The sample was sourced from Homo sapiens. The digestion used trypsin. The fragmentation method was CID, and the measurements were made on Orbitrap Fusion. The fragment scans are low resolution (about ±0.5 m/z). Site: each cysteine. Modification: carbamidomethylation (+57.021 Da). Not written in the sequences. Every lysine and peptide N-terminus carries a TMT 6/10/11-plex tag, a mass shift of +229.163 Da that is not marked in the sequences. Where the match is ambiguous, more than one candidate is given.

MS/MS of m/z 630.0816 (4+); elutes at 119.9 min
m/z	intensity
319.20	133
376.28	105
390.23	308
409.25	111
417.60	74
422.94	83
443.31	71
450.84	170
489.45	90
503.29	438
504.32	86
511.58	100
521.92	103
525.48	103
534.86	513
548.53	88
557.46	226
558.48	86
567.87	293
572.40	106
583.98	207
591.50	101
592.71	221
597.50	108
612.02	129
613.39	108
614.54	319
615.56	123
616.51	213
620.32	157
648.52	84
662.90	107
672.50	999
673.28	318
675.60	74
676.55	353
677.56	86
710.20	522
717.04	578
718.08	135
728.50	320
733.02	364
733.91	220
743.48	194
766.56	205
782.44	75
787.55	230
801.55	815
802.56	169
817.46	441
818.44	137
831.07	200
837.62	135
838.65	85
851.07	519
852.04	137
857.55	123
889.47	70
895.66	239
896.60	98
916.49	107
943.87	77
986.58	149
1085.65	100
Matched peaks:
b15^3 672.50
b12^2 801.55
y12^2 717.04
b16^3 710.20
b13^2 851.07
b12^3 534.86
y7 817.46
y5 503.29
b11^2 733.02
b10^2 676.55
b5 728.50
y4 390.23
y15^2 895.66
y10^2 583.98
y13^2 766.56
y14^2 831.07
b7 986.58
y7 isotope 818.44
y3 319.20
b9^2 612.02
b6 857.55
y7^2 409.25
y15^3 597.50
y6-18 613.39
y8 916.49
b3 572.40
y13^3 511.58
b8 1085.65
y5 isotope 504.32
y11^2 648.52
b14^2 943.87
b2 443.31
First choice: NVEGVEEVHELHVWQLAGSR - confident
Modifications: only the fixed ones
Elemental formula: C108[13C]4H174N31[15N]O34
Precursor mass error: -0.1 ppm
Explained intensity: 65%
Protein: Proton-coupled zinc antiporter SLC30A1 (SLC30A1, Q9Y6M5)
Measured neutral mass: 2516.297 Da
Residues the ladder does not order: N1-V2, G4-V5, G18-R20